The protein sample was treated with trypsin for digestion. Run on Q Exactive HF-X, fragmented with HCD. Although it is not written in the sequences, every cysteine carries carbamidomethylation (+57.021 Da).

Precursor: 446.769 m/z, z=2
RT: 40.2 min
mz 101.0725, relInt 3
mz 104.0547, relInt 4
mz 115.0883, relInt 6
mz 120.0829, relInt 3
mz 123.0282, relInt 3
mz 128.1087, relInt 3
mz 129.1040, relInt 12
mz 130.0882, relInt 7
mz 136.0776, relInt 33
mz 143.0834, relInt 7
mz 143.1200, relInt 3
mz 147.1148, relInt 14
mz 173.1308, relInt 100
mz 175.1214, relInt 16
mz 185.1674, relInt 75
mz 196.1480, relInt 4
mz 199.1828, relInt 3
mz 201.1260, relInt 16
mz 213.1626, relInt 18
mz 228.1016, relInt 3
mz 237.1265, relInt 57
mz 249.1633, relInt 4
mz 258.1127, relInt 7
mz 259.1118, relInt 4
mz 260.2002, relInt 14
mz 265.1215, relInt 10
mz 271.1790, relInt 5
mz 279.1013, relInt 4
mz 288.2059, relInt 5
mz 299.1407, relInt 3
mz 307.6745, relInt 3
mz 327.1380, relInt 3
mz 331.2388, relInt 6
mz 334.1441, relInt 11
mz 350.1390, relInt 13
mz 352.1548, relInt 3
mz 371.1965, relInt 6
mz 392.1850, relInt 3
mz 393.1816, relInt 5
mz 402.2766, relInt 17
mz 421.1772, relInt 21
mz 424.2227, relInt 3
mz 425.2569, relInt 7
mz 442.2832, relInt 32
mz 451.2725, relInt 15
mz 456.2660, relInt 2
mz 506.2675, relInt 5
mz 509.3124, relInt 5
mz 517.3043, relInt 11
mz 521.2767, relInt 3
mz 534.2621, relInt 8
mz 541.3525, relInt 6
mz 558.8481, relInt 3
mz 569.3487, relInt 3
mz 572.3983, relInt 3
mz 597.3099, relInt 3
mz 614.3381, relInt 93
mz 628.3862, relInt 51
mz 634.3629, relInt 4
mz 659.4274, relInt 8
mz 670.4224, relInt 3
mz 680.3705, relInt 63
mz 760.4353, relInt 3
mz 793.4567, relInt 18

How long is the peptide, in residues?
The peptide has 8 residues.

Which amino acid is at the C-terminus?
Lysine, i.e. K.

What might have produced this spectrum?
* VLYDAAIK [99%]

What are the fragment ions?
y1 (147.11) | y2 (260.20) | y3 (331.24) | y4 (402.28) | y5 (517.30) | y6 (680.37) | y7 (793.46) | b2 (213.16) | y1-H2O (129.10) | y1-NH3 (130.09) | a2 (185.17) | int DAA (258.11) | int YDA (350.14) | int DAAI (371.20) | int LYD (392.19) | int YDAA (421.18) | imm(Y) (136.08)